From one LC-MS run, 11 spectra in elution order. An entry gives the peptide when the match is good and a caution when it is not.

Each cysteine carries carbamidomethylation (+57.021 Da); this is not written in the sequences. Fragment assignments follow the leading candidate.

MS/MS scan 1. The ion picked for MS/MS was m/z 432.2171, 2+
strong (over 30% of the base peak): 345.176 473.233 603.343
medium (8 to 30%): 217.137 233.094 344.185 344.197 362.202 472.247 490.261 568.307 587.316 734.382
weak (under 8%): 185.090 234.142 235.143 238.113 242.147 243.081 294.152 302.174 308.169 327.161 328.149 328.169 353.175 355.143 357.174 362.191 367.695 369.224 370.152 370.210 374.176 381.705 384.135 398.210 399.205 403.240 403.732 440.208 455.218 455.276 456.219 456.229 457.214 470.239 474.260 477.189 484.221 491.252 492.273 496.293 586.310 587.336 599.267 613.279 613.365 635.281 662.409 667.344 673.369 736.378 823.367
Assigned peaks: [(234.142, "y2"), (362.202, "y3"), (490.261, "y4"), (603.343, "y5"), (302.174, "y5²⁺"), (734.382, "y6"), (367.695, "y6²⁺"), (374.176, "b3"), (344.197, "y3-H2O"), (345.176, "y3-NH3"), (472.247, "y4-H2O"), (473.233, "y4-NH3"), (586.310, "y5-NH3"), (243.081, "b2-H2O"), (484.221, "b4-H2O"), (233.094, "a2"), (242.147, "int(LQ)")]
Hits:
  EMLQQSK - 85%
  something unlisted - 15%

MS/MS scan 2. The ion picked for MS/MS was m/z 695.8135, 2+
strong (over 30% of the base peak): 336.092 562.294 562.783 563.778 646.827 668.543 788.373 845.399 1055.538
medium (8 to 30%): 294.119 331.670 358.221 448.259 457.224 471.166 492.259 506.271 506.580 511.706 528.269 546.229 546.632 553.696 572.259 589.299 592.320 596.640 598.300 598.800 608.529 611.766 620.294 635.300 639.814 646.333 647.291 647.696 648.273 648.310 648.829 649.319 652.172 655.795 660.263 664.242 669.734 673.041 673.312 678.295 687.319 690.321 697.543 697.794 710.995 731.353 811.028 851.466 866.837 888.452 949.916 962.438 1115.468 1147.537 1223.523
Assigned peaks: none made
Hits: no confident match

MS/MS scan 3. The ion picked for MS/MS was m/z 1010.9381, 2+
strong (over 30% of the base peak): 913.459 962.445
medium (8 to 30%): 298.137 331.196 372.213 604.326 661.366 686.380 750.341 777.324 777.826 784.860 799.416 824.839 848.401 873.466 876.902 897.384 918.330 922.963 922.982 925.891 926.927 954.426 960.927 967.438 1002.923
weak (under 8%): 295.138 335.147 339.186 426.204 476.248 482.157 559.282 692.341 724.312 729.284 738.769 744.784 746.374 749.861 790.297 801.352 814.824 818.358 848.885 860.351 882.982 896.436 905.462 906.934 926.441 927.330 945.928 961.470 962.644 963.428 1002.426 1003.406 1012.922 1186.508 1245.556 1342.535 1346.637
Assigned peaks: none made
Hits: none found

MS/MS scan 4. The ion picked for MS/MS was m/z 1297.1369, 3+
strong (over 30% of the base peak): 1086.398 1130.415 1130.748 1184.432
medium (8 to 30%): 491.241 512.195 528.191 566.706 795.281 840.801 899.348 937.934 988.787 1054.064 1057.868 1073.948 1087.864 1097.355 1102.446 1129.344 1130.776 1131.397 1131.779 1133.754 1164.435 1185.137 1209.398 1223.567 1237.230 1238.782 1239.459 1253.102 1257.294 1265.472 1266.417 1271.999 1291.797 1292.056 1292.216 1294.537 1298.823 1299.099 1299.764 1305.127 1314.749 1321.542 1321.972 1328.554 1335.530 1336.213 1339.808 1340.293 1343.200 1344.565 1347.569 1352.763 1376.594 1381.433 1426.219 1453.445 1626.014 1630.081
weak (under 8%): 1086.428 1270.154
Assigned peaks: none made
Hits: unassigned

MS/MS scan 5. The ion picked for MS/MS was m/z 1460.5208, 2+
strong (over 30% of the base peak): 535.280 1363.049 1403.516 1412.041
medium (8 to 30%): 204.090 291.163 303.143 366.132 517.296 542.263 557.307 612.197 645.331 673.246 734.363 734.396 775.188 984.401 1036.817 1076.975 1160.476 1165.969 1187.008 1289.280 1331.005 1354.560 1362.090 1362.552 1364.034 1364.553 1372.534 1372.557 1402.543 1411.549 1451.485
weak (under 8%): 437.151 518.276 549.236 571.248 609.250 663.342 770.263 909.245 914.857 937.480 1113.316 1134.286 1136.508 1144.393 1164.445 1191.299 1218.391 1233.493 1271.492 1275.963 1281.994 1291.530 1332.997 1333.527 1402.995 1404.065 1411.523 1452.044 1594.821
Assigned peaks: none made
Hits: unassigned

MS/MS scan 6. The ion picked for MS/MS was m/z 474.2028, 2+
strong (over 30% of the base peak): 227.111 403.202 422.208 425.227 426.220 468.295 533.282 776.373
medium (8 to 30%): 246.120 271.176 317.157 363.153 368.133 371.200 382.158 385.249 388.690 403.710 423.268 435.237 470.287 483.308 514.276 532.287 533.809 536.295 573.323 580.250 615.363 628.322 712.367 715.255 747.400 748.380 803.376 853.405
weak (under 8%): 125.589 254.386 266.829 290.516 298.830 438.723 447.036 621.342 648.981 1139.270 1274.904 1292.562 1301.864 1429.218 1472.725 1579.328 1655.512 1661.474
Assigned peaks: none made
Hits: unassigned

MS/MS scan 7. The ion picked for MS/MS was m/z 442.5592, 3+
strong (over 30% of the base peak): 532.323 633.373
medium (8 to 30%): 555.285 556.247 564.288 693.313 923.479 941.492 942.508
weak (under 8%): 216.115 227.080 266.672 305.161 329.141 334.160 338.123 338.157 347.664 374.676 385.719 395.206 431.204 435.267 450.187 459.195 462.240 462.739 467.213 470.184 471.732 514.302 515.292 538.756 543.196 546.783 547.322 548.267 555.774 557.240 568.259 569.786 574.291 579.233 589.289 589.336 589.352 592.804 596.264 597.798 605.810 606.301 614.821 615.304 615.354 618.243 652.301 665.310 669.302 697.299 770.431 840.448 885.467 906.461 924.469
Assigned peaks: none made
Hits: none found

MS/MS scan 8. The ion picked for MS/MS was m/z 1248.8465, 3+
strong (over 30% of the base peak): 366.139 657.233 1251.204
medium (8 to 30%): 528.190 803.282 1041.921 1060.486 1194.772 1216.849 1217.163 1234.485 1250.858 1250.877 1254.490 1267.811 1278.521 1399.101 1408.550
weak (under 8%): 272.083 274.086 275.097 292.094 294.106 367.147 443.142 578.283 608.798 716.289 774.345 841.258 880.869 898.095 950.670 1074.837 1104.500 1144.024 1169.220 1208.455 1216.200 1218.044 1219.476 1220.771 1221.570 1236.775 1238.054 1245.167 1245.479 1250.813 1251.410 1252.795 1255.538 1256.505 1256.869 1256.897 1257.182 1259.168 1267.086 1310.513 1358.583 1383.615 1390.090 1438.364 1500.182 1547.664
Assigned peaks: none made
Hits: none found

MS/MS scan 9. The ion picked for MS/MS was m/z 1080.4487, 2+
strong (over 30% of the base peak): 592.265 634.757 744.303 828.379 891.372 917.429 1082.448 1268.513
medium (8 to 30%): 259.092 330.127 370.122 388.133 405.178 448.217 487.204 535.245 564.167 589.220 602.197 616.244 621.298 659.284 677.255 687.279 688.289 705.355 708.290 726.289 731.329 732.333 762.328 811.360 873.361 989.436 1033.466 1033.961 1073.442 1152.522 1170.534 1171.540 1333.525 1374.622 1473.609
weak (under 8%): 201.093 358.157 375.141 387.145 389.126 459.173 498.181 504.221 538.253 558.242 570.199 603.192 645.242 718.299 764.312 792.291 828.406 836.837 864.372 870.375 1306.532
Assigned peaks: [(448.217, "y4"), (535.245, "y5"), (592.265, "y6"), (705.355, "y7"), (917.429, "y9"), (1268.513, "y12"), (634.757, "y12²⁺"), (708.290, "y13²⁺"), (836.837, "y16²⁺"), (358.157, "b3"), (487.204, "b4"), (616.244, "b5"), (687.279, "b6"), (744.303, "b7"), (891.372, "b8"), (1170.534, "y12-H3PO4"), (1374.622, "y14-H3PO4"), (726.289, "b7-H2O"), (873.361, "b8-H2O"), (659.284, "a6"), (259.092, "int(EE)"), (330.127, "int(EEA)"), (370.122, "int(EEE-H2O)"), (388.133, "int(EEE)"), (405.178, "int(EAGF)"), (459.173, "int(EEEA)"), (564.167, "int(PS(+79.97)SPD)"), (677.255, "int(PS(+79.97)SPDL)"), (688.289, "b6 isotope"), (1171.540, "y12-H3PO4 isotope")]
Hits:
  VEEEEAGFPS(+79.97)SPDLGSEGSR via the M+1 peak - 90%

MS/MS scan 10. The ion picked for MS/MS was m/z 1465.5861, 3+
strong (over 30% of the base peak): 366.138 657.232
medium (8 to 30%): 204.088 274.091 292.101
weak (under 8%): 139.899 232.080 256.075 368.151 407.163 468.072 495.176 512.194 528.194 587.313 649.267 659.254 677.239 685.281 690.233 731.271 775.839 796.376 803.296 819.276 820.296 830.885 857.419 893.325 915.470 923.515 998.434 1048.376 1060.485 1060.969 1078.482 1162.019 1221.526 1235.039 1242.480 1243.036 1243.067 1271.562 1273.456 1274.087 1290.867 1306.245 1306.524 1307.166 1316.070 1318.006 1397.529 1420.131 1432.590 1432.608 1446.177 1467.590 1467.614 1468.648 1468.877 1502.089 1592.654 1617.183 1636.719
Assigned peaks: none made
Hits: no peptide assigned

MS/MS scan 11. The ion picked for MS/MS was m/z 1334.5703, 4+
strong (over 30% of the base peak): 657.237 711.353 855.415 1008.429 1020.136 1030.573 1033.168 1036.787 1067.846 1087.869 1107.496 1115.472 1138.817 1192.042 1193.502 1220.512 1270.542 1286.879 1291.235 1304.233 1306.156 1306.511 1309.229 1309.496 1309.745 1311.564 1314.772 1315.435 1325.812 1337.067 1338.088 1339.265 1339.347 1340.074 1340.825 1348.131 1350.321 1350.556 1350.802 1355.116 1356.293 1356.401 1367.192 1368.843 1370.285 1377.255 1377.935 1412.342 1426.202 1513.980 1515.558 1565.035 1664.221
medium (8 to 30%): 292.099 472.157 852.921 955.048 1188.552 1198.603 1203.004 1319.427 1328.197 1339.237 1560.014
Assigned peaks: none made
Hits: unidentified

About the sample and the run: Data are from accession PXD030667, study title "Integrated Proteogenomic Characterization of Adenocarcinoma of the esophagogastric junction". The specimen is from Homo sapiens. The protein sample was treated with trypsin for digestion. Analysis was carried out on autoflex.